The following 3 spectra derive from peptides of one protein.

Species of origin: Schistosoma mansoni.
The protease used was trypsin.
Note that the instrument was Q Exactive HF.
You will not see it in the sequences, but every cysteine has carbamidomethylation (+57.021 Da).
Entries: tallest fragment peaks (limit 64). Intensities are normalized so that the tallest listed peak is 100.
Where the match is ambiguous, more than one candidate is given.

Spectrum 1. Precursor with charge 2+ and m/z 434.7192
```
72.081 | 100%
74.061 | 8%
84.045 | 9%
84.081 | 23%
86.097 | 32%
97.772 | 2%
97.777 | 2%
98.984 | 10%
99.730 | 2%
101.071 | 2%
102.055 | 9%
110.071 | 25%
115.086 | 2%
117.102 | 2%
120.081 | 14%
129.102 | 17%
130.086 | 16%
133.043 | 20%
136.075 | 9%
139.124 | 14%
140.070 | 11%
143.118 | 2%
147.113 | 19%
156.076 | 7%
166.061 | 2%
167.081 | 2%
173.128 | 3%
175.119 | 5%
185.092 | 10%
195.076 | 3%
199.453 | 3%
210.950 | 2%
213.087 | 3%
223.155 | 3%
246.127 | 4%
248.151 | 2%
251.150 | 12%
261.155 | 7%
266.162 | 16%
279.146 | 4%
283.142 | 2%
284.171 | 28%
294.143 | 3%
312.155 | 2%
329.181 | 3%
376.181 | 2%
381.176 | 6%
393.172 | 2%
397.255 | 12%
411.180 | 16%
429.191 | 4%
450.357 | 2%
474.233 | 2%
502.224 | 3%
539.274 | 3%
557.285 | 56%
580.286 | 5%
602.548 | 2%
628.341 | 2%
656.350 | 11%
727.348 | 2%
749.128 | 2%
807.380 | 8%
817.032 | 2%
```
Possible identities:
* (pyro)-QTVCIHK (prob. 99%)
Marked peaks:
* 72.081 = imm. V
* 74.061 = imm. T
* 84.045 = a1
* 84.081 = imm. K-NH3
* 86.097 = imm. L/I
* 101.071 = imm. Q
* 110.071 = imm. H
* 129.102 = y1-H2O
* 130.086 = y1-NH3
* 133.043 = imm. C(cam)
* 147.113 = y1
* 185.092 = a2
* 195.076 = b2-H2O
* 213.087 = b2
* 223.155 = int(IH-CO)
* 251.150 = int(IH)
* 266.162 = y2-H2O
* 279.146 = y4^2
* 284.171 = y2
* 294.143 = b3-H2O
* 312.155 = b3
* 397.255 = y3
* 411.180 = int(CIH)
* 539.274 = y4-H2O
* 557.285 = y4
* 656.350 = y5

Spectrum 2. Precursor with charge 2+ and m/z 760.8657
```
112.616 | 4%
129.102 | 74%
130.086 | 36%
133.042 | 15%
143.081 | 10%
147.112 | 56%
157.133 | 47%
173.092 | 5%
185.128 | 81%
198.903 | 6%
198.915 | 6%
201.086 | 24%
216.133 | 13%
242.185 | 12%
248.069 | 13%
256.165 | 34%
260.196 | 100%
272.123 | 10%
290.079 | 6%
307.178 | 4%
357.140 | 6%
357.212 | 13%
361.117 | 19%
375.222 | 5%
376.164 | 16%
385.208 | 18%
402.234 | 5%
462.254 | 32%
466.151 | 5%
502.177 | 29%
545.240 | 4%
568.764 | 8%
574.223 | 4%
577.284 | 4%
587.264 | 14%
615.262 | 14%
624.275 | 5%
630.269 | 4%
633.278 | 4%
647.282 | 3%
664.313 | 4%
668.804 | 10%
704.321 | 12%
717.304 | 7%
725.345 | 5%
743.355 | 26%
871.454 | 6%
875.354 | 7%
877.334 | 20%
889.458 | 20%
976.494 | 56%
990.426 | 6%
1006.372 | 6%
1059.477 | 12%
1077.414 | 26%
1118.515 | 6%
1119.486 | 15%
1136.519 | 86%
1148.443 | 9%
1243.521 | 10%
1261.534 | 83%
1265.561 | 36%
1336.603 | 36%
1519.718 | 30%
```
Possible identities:
* LAAECSKPSDSDLK (prob. 99%)
Marked peaks:
* 129.102 = y1-H2O
* 130.086 = y1-NH3
* 133.042 = imm. C(cam)
* 143.081 = int(AA)
* 147.112 = y1
* 157.133 = a2
* 173.092 = int(AE-CO)
* 185.128 = b2
* 201.086 = int(AE)
* 216.133 = int(SK)
* 242.185 = y2-H2O
* 248.069 = int(CS)
* 256.165 = b3
* 260.196 = y2
* 272.123 = int(AAE)
* 290.079 = int(EC)
* 357.212 = y3-H2O
* 361.117 = int(AEC)
* 375.222 = y3
* 376.164 = int(CSK)
* 385.208 = b4
* 462.254 = y4
* 502.177 = int(PSDSD)
* 545.240 = b5
* 568.764 = y10^2
* 577.284 = y5
* 615.262 = int(PSDSDL)
* 624.275 = y11-H2O^2
* 633.278 = y11^2
* 647.282 = y6-NH3
* 664.313 = y6
* 668.804 = y12^2
* 704.321 = y13^2
* 743.355 = y7-H2O
* 871.454 = y8-H2O
* 889.458 = y8
* 976.494 = y9
* 1059.477 = b10
* 1118.515 = y10-H2O
* 1119.486 = y10-NH3
* 1136.519 = y10
* 1243.521 = b12-H2O
* 1261.534 = b12
* 1265.561 = y11
* 1336.603 = y12

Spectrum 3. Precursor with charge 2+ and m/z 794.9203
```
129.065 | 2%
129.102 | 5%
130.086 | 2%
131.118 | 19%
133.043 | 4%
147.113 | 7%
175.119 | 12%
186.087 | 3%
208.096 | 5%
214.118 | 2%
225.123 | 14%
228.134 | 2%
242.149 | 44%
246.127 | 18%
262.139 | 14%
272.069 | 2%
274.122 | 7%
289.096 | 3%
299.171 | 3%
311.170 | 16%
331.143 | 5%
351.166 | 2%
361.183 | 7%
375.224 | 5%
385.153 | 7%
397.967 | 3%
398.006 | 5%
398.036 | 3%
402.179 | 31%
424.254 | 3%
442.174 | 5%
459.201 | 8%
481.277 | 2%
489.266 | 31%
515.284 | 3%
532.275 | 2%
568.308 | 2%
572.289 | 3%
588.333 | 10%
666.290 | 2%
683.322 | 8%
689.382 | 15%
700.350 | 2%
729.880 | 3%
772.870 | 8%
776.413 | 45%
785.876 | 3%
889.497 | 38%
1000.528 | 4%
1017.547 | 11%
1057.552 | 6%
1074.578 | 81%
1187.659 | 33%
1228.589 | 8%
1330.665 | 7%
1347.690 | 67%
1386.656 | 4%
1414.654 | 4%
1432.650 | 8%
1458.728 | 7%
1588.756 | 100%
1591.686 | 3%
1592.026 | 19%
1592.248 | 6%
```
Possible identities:
* IQCLGQLSTVNIDK (prob. 99%)
Marked peaks:
* 129.102 = y1-H2O
* 130.086 = y1-NH3
* 133.043 = imm. C(cam)
* 147.113 = y1
* 186.087 = int(GQ)
* 214.118 = int(VN)
* 225.123 = b2-NH3
* 228.134 = int(NI)
* 242.149 = b2
* 246.127 = int(CL-CO)
* 262.139 = y2
* 274.122 = int(CL)
* 289.096 = int(QC)
* 299.171 = int(LGQ)
* 331.143 = int(CLG)
* 375.224 = y3
* 385.153 = b3-NH3
* 402.179 = b3
* 459.201 = int(QCLG)
* 489.266 = y4
* 572.289 = b5
* 588.333 = y5
* 683.322 = b6-NH3
* 689.382 = y6
* 776.413 = y7
* 889.497 = y8
* 1000.528 = y9-NH3
* 1017.547 = y9
* 1057.552 = y10-NH3
* 1074.578 = y10
* 1187.659 = y11
* 1330.665 = y12-NH3
* 1347.690 = y12
* 1458.728 = y13-NH3

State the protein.
Adenylyl cyclase-associated protein (G4LVI8).

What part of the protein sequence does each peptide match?
LAAECSKPSDSDLK (89-102), QTVCIHK (353-359), IQCLGQLSTVNIDK (403-416).

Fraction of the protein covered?
The peptides cover 35 of the 478 residues, i.e. 7%.